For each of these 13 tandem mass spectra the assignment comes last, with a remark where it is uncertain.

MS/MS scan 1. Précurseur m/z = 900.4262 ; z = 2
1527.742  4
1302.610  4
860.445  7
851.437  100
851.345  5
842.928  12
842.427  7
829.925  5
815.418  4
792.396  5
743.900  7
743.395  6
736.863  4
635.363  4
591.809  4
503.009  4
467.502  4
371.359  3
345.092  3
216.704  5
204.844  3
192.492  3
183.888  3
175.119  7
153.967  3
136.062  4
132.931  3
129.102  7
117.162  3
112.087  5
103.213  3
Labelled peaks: none
Rank 1: unassigned
Neutral mass: 1798.838 Da

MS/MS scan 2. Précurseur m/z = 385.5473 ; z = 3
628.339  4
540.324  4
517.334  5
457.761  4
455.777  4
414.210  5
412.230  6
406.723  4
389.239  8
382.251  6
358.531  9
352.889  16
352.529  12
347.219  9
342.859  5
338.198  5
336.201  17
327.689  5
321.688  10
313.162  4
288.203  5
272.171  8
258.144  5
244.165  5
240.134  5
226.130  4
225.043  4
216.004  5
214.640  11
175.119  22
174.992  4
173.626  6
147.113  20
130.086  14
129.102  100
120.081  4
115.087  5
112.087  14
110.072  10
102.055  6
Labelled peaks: 147.113: y1 +K, 389.239: y3 +IE, 517.334: y4 +K, 129.102: y1-H2O, 130.086: y1-NH3, 258.144: y2-H2O, 226.130: b2-H3PO4, 313.162: b3-H3PO4, 412.230: b4-H3PO4, 540.324: b5-H3PO4, 455.777: b8-H3PO4²⁺, 352.889: prec-H3PO4³⁺, 102.055: immonium E, 112.087: immonium R-NH3
Rank 1: RS(ph)SVKKIEK - moderate, 65%; or RSS(ph)VKKIEK - very low, 35%
The doubt is over which residue is modified.
Neutral mass: 1153.620 Da

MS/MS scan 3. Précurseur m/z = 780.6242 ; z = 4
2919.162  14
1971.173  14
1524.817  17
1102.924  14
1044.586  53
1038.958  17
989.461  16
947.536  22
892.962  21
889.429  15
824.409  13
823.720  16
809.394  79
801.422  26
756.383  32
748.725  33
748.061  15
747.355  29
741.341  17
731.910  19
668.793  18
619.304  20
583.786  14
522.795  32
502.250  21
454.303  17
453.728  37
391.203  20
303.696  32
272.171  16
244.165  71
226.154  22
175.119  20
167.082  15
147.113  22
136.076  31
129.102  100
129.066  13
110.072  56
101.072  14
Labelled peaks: none
Rank 1: no confident match
Neutral mass: 3118.468 Da

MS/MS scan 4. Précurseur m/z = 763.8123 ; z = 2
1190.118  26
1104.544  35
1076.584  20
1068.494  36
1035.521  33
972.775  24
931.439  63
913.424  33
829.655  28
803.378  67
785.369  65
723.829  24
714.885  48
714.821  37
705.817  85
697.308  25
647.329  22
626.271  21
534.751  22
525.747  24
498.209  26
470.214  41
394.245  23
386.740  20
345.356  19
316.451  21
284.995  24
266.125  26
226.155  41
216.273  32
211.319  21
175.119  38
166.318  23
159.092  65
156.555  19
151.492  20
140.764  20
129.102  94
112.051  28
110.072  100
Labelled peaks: none
Rank 1: unknown
Neutral mass: 1525.610 Da

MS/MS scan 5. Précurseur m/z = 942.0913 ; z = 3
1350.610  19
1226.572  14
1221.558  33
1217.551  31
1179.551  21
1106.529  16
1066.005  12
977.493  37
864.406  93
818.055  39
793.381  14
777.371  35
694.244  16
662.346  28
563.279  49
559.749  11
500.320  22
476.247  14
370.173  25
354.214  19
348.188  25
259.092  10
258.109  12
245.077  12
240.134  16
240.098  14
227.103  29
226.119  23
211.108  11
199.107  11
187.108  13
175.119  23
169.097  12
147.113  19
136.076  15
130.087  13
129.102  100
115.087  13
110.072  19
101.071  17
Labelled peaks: 147.113: y1 +K, 348.188: y4 +GGS, 476.247: y5 +Q, 563.279: y6 +S, 662.346: y7 +V, 777.371: y8 +D, 864.406: y9 +S, 977.493: y10 +L, 1106.529: y11 +E, 1221.558: y12 +D, 1350.610: y13 +E, 1066.005: y20²⁺, 187.108: b2 +VS, 694.244: b6, 559.749: b10²⁺, 1217.551: b11 +V, 129.102: y1-H2O, 130.087: y1-NH3, 169.097: b2-H2O, 370.173: b4-H3PO4, 199.107: int. PE-CO, 226.119: int. PQ, 227.103: int. PE, 240.098: int. EQ-H2O, 245.077: int. ED, 258.109: int. EQ, 354.214: int. PQK, 101.071: immonium Q
Rank 1: VSNS(ph)PEPQKAVEQEDELSDVSQGGSK - high, 90%; or VS(ph)NSPEPQKAVEQEDELSDVSQGGSK - very low, 5%
The doubt is over which residue is modified.
Calculated mass: 2823.2448 Da | Intensity explained: 77% | Neutral mass: 2823.252 Da

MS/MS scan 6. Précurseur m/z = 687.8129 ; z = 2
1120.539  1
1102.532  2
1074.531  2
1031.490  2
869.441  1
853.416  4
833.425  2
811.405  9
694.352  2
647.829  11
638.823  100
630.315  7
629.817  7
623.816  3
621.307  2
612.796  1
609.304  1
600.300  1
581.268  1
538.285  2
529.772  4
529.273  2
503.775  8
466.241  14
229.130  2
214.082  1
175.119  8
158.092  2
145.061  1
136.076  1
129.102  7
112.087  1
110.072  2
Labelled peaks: 175.119: y1 +R, 466.241: y4 +GYA, 581.268: y5 +D, 694.352: y6 +L, 503.775: y9²⁺ +GVR, 158.092: y1-NH3, 229.130: y2-NH3, 833.425: y7-NH3, 538.285: y10-H3PO4²⁺, 811.405: b8-H3PO4, 1031.490: b10-H3PO4, 1102.532: b11-H3PO4, 638.823: prec-H3PO4²⁺, 112.087: immonium R-NH3, 136.076: immonium Y
Rank 1: SNS(ph)GVRLDGYAR - high, 85%; or S(ph)NSGVRLDGYAR - very low, 15%
The doubt is over which residue is modified.
Calculated mass: 1373.6089 Da | Intensity explained: 73% | Neutral mass: 1373.611 Da

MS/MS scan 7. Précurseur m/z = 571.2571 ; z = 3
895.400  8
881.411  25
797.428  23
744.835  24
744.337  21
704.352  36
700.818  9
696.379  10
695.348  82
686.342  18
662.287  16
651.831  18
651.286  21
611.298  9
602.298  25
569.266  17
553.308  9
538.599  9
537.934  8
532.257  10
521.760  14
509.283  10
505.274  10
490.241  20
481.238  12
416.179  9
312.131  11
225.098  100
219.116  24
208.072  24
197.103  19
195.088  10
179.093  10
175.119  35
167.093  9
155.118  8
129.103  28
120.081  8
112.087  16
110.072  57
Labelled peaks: none
Rank 1: none found
Neutral mass: 1710.749 Da

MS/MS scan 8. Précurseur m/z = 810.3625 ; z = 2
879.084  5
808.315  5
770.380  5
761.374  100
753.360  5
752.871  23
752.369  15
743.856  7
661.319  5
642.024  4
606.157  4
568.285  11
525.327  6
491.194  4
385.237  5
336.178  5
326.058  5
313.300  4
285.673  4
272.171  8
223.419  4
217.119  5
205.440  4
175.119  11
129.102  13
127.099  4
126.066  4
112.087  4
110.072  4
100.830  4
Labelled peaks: none
Rank 1: unknown
Neutral mass: 1618.710 Da

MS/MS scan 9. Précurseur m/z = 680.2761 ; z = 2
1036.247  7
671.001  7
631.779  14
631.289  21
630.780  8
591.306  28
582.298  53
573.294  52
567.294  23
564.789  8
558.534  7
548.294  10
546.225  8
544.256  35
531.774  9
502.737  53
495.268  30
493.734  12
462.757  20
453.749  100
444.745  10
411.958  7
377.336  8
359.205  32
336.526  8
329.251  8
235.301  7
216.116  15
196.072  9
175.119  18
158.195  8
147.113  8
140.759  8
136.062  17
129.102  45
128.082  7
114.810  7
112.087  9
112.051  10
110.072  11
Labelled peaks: none
Rank 1: none found
Neutral mass: 1358.538 Da

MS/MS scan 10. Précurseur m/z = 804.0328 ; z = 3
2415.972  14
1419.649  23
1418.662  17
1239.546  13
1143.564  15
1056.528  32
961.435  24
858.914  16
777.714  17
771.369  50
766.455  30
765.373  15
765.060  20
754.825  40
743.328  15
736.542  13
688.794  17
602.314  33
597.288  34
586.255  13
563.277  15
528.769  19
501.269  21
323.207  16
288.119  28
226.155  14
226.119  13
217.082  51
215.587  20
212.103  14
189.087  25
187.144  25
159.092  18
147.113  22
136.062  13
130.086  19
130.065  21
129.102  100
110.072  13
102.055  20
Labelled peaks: none
Rank 1: no peptide assigned
Neutral mass: 2409.077 Da

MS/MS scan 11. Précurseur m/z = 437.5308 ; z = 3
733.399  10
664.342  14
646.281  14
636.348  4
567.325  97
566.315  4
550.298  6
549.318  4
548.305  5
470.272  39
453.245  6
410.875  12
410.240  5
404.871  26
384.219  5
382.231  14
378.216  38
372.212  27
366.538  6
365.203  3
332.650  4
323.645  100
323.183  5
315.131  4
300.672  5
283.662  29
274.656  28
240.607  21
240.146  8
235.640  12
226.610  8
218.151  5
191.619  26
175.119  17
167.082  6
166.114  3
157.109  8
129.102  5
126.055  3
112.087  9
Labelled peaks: 175.119: y1 +R, 470.272: y4 +PPT, 235.640: y4²⁺, 567.325: y5 +P, 157.109: b2²⁺ +RR, 240.607: b3²⁺ +S(ph), 453.245: y4-NH3, 549.318: y5-H2O, 550.298: y5-NH3, 636.348: y6-H3PO4, 733.399: y7-H3PO4, 382.231: b3-H3PO4, 191.619: b3-H3PO4²⁺, 240.146: b4-H3PO4²⁺, 646.281: b5-H3PO4, 323.645: b5-H3PO4²⁺, 404.871: prec-H3PO4³⁺, 112.087: immonium R-NH3
Rank 1: RRS(ph)PS(ph)PPPTR - very high, 99%
Calculated mass: 1309.5694 Da | Intensity explained: 65% | Neutral mass: 1309.571 Da

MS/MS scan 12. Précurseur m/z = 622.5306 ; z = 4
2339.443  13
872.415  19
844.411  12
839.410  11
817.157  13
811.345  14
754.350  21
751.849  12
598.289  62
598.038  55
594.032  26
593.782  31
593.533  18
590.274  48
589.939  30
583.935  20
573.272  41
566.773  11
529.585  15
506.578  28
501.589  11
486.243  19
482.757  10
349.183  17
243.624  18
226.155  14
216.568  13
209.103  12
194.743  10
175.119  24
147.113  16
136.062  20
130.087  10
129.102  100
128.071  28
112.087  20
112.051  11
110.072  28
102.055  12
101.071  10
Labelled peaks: none
Rank 1: unknown
Neutral mass: 2486.093 Da

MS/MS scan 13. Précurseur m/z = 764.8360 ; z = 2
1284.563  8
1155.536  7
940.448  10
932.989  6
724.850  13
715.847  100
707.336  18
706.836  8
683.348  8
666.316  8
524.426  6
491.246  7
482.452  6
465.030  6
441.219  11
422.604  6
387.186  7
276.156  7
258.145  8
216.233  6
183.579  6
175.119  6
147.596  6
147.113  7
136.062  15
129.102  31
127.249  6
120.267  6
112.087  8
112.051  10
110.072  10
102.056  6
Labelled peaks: none
Rank 1: no peptide assigned
Neutral mass: 1527.657 Da

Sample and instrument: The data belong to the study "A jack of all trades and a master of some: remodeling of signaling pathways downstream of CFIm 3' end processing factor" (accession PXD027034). Sampled organism(s): Homo sapiens. Instrument: Q Exactive HF.